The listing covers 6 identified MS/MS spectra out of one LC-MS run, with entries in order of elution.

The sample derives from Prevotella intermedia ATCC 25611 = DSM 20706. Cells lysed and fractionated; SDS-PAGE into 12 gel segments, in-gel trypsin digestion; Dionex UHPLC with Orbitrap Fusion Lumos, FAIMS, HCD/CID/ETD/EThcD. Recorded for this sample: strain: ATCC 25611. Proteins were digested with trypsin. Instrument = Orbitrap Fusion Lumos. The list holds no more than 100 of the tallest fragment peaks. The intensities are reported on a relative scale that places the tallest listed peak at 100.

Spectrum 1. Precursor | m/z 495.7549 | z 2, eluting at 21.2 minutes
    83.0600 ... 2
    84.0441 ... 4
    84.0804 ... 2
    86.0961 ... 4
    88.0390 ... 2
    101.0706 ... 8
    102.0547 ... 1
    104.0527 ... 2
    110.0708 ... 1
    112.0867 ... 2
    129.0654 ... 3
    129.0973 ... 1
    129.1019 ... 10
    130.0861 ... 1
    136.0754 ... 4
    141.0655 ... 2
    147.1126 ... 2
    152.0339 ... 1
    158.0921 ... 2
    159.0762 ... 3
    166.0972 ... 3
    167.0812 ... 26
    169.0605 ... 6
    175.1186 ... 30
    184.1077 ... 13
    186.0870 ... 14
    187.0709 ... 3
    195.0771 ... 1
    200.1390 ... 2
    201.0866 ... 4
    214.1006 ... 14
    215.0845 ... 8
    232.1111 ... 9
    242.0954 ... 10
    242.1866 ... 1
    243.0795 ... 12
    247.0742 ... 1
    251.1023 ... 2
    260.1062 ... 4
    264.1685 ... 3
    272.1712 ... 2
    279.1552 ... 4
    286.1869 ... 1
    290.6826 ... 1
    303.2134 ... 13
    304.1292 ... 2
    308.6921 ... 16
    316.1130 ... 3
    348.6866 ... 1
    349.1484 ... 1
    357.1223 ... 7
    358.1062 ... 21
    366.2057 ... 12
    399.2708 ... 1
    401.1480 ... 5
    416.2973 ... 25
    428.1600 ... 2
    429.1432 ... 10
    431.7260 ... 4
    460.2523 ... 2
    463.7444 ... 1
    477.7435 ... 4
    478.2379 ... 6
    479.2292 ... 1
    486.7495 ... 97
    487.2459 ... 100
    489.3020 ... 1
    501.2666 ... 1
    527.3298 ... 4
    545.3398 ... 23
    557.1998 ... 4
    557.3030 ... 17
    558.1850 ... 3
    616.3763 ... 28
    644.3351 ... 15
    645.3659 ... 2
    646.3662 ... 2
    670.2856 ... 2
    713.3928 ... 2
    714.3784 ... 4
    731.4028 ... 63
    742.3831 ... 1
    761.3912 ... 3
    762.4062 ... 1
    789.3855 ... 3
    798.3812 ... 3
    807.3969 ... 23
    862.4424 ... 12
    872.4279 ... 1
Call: QMDAELKR (0.99)
Modified residues: none
Theoretical neutral mass: 989.4964 Da
Share of listed intensity explained: 73%
Annotated peaks: y1+ 175.1186, y2+ 303.2134, y3+ 416.2973, y4+ 545.3398, y5+ 616.3763, y5++ 308.6921, y6+ 731.4028, y6++ 366.2057, y7+ 862.4424, y7++ 431.7260, b2+ 260.1062, y1-NH3+ 158.0921, y2-NH3+ 286.1869, y3-NH3+ 399.2708, y4-H2O+ 527.3298, y4-H2O++ 264.1685, y6-H2O+ 713.3928, y6-NH3+ 714.3784, b2-H2O+ 242.0954, b2-NH3+ 243.0795, b3-H2O+ 357.1223, b3-NH3+ 358.1062, b4-H2O+ 428.1600, b4-NH3+ 429.1432, b5-H2O+ 557.1998, b5-NH3+ 558.1850, b6-H2O+ 670.2856, b7-H2O+ 798.3812, a1+ 101.0706, a2+ 232.1111, precursor-H2O++ 486.7495, precursor-NH3++ 487.2459, int. DA-CO 159.0762, int. DA 187.0709, int. AE 201.0866, int. LK 242.1866, int. MD 247.0742, int. DAE 316.1130, imm(E-H2O) 84.0441, imm(K-NH3) 84.0804, imm(L/I) 86.0961, imm(D) 88.0390, imm(E) 102.0547, imm(M) 104.0527, imm(R-NH3) 112.0867
Likely interfering peptide: GQYSPTSPR (2+, m/z 496.74): b2+ 186.0870, y2+ 272.1712, b3+ 349.1484, y4+ 460.2523, y5+ 557.3030, y6+ 644.3351, y7+ 807.3969

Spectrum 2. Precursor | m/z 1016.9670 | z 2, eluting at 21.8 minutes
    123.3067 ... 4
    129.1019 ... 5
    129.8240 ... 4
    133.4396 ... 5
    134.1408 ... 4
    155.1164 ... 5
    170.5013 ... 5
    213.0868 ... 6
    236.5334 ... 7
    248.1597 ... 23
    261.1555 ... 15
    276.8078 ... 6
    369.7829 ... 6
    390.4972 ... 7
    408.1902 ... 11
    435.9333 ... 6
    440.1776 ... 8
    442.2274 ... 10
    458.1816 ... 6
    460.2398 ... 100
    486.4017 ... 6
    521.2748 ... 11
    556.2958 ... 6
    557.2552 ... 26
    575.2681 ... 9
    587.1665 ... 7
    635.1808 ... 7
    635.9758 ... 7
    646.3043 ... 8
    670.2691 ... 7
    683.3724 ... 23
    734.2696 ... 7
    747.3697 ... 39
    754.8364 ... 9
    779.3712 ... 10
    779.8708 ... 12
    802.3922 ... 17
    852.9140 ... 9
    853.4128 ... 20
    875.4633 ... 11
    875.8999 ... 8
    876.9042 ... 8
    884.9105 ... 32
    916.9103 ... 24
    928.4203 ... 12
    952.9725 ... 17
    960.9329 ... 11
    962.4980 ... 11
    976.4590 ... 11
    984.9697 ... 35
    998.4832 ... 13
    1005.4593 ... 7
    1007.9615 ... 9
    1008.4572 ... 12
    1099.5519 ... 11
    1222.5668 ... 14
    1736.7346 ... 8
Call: LSPDGTM(ox)TDHSKPELM(ox)NK (0.90)
Modified residues: oxidation on M7 and oxidation on M16
Theoretical neutral mass: 2031.9241 Da
Share of listed intensity explained: 37%
Annotated peaks: y2+ 261.1555, y3+ 408.1902, y4+ 521.2748, y6+ 747.3697, y7+ 875.4633, y8+ 962.4980, y9+ 1099.5519, y16++ 916.9103, y1-H2O+ 129.1019, y6-CH4SO+ 683.3724, y16-CH4SO++ 884.9105, b12-CH4SO+ 1222.5668, precursor-CH4SO++ 984.9697, precursor-H2O++ 1007.9615, precursor-NH3++ 1008.4572, int. SKPE 442.2274

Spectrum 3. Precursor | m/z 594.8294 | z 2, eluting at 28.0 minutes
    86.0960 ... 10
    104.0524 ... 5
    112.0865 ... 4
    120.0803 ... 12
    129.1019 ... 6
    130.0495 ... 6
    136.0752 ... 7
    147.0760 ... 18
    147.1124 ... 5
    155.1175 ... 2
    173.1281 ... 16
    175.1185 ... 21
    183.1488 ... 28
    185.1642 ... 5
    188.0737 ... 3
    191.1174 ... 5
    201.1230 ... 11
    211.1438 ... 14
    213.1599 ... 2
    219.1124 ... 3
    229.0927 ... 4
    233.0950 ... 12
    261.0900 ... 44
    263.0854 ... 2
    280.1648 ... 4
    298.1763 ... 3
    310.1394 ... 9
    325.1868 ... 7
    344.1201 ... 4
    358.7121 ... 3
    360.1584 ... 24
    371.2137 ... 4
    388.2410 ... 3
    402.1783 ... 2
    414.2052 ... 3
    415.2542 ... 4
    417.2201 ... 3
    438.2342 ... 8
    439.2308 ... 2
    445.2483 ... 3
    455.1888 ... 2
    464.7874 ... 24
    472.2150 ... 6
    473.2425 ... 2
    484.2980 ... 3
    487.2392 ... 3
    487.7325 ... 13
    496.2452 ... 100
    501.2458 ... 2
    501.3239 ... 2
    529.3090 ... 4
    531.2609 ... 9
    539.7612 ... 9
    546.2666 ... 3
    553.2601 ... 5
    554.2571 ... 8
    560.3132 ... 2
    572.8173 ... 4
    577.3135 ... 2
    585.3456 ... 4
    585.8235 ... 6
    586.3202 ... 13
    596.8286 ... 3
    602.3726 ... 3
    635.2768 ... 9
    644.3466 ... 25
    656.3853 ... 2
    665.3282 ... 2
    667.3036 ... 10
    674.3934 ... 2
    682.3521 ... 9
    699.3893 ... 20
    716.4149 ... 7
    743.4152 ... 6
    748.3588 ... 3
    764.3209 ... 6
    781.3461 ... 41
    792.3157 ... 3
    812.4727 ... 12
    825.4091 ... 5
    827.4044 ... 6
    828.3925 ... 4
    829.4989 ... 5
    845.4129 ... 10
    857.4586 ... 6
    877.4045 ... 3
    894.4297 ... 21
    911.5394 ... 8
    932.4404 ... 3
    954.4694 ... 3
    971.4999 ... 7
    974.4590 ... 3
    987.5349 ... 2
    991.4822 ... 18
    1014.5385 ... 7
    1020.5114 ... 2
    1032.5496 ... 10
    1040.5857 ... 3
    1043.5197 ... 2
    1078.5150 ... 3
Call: MEVINTIGRR (0.99)
Modified residues: none
Theoretical neutral mass: 1187.6445 Da
Share of listed intensity explained: 30%
Annotated peaks: y1+ 175.1185, y3+ 388.2410, y4+ 501.3239, y5+ 602.3726, y6+ 716.4149, y6++ 358.7121, y7+ 829.4989, y7++ 415.2542, y8++ 464.7874, y9++ 529.3090, b2+ 261.0900, b3+ 360.1584, b4+ 473.2425, b9+ 1014.5385, y3-NH3+ 371.2137, y4-NH3+ 484.2980, y5-NH3+ 585.3456, y6-NH3+ 699.3893, y7-NH3+ 812.4727, y8-NH3+ 911.5394, y9-NH3+ 1040.5857, a2+ 233.0950, a4+ 445.2483, precursor-H2O++ 585.8235, precursor-NH3++ 586.3202, imm(L/I) 86.0960, imm(M) 104.0524, imm(R-NH3) 112.0865

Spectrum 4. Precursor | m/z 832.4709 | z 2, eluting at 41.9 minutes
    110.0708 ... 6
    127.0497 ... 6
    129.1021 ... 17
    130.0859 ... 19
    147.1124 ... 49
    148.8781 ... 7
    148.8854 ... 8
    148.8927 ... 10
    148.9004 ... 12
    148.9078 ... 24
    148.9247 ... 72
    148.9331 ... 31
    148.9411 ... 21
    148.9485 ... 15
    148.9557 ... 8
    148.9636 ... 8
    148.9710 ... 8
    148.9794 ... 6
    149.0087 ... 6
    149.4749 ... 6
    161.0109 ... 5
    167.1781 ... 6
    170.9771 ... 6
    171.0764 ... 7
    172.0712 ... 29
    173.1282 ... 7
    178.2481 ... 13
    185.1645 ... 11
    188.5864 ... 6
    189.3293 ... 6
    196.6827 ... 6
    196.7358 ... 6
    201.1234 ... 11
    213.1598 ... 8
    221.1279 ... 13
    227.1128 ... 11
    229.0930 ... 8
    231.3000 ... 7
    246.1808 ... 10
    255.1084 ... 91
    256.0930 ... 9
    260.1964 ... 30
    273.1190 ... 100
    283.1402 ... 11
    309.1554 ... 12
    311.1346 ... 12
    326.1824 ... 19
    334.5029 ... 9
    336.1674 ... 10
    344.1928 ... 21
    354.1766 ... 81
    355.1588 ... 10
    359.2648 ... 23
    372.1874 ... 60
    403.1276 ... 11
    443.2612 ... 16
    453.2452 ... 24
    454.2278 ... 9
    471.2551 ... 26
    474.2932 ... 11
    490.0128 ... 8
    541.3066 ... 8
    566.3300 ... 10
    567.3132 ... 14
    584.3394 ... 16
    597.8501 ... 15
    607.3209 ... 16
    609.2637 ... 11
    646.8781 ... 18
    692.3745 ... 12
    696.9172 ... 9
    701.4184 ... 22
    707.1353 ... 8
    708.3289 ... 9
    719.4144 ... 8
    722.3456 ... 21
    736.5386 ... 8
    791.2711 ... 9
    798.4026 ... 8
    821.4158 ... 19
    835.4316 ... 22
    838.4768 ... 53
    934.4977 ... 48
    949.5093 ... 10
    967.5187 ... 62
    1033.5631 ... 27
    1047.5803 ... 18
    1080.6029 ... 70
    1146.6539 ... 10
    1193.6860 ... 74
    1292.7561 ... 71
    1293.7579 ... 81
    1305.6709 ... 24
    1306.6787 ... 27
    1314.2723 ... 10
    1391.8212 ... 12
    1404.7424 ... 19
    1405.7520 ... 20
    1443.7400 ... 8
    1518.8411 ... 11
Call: GNTVVIIEHNLDVIK (0.99)
Modified residues: none
Theoretical neutral mass: 1662.9305 Da
Share of listed intensity explained: 62%
Annotated peaks: y1+ 147.1124, y2+ 260.1964, y3+ 359.2648, y4+ 474.2932, y6+ 701.4184, y7+ 838.4768, y8+ 967.5187, y9+ 1080.6029, y10+ 1193.6860, y11+ 1292.7561, y11++ 646.8781, y12+ 1391.8212, b2+ 172.0712, b3+ 273.1190, b4+ 372.1874, b5+ 471.2551, b6+ 584.3394, b12+ 1305.6709, b13+ 1404.7424, y1-H2O+ 129.1021, y1-NH3+ 130.0859, y8-H2O+ 949.5093, b3-H2O+ 255.1084, b3-NH3+ 256.0930, b4-H2O+ 354.1766, b4-NH3+ 355.1588, b5-H2O+ 453.2452, b5-NH3+ 454.2278, b6-H2O+ 566.3300, b6-NH3+ 567.3132, a4+ 344.1928, a5+ 443.2612, int. TV-CO 173.1282, int. VI-CO 185.1645, int. TV 201.1234, int. VI 213.1598, imm(H) 110.0708, y11+ isotope 1293.7579, b12+ isotope 1306.6787, b13+ isotope 1405.7520

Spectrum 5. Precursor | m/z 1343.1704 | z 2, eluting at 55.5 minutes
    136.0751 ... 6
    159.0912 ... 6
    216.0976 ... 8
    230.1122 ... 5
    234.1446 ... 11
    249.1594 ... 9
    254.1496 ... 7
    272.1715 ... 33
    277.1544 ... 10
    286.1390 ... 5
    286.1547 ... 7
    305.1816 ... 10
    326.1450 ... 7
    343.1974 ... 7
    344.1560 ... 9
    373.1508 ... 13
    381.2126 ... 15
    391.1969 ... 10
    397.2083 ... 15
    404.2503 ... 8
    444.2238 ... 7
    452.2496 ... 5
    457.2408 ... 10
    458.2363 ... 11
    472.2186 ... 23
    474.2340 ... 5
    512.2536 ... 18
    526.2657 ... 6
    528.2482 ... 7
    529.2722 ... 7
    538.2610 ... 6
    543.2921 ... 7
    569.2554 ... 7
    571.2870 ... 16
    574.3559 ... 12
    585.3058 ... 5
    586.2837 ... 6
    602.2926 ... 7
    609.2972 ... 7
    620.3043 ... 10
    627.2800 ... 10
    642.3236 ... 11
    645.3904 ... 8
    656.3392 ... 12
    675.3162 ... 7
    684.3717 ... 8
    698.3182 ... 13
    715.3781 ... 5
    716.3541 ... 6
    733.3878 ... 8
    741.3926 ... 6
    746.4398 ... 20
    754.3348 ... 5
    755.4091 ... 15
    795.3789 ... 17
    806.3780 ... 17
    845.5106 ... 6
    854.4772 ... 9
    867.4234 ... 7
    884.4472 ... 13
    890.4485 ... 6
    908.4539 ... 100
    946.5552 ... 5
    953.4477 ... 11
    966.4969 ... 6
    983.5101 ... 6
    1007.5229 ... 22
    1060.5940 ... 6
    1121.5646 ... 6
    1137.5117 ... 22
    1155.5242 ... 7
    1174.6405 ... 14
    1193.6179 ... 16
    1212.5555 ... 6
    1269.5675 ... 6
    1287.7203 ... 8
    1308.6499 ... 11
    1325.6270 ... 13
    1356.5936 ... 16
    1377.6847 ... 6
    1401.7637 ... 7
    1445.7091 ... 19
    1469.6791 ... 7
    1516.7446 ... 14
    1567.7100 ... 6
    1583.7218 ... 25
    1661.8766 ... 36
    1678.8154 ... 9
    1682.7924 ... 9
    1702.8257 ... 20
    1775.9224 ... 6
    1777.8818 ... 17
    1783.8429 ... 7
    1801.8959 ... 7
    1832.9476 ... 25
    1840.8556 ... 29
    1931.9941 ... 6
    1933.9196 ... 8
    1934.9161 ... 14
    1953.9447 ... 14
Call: GTIENAANLVWAHDSVVPLADMFSK (0.99)
Modified residues: none
Theoretical neutral mass: 2684.3268 Da
Share of listed intensity explained: 35%
Annotated peaks: y2+ 234.1446, y3+ 381.2126, y4+ 512.2536, y5+ 627.2800, y6+ 698.3182, y8+ 908.4539, y9+ 1007.5229, y11+ 1193.6179, y12+ 1308.6499, y13+ 1445.7091, y14+ 1516.7446, y15+ 1702.8257, y16+ 1801.8959, b6+ 586.2837, b9+ 884.4472, b10+ 983.5101, b13+ 1377.6847, b16+ 1678.8154, b17+ 1777.8818, y8-H2O+ 890.4485, b3-H2O+ 254.1496, b6-NH3+ 569.2554, b8-NH3+ 754.3348, b9-NH3+ 867.4234, b10-NH3+ 966.4969, int. PLAD 397.2083, int. PLADM 528.2482, int. PLADMF 675.3162, imm(W) 159.0912
Likely interfering peptide: VGEWVIAVGNPYNLNNTVTAGIVSAK (2+, m/z 1343.71): b3+ 286.1390, y3+ 305.1816, y4+ 404.2503, b4+ 472.2186, b5+ 571.2870, y6+ 574.3559, y7+ 645.3904, b6+ 684.3717, y8+ 746.4398, b7+ 755.4091, y9+ 845.5106, b8+ 854.4772, y10+ 946.5552, y11+ 1060.5940, y12+ 1174.6405, y13+ 1287.7203, y14+ 1401.7637, y16+ 1661.8766, y17+ 1775.9224, y18+ 1832.9476

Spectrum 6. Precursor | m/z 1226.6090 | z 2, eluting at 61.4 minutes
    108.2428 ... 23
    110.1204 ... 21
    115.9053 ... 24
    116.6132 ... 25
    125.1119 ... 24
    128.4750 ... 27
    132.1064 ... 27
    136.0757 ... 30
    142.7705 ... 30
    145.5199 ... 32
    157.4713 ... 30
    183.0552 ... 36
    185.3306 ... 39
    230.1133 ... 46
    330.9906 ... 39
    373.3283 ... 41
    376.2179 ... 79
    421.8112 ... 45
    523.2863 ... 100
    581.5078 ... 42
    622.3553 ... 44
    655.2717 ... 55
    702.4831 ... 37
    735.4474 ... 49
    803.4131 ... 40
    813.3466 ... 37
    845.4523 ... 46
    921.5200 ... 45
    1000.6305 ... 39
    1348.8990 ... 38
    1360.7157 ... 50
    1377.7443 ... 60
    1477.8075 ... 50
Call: FTENYSAYVQQLSWLVFTQK (0.90)
Modified residues: none
Theoretical neutral mass: 2451.2111 Da
Share of listed intensity explained: 44%
Annotated peaks: y3+ 376.2179, y4+ 523.2863, y5+ 622.3553, y6+ 735.4474, y7+ 921.5200, y11+ 1377.7443, b5+ 655.2717, b7+ 813.3466, y11-NH3+ 1360.7157, int. TQ 230.1133, imm(Y) 136.0757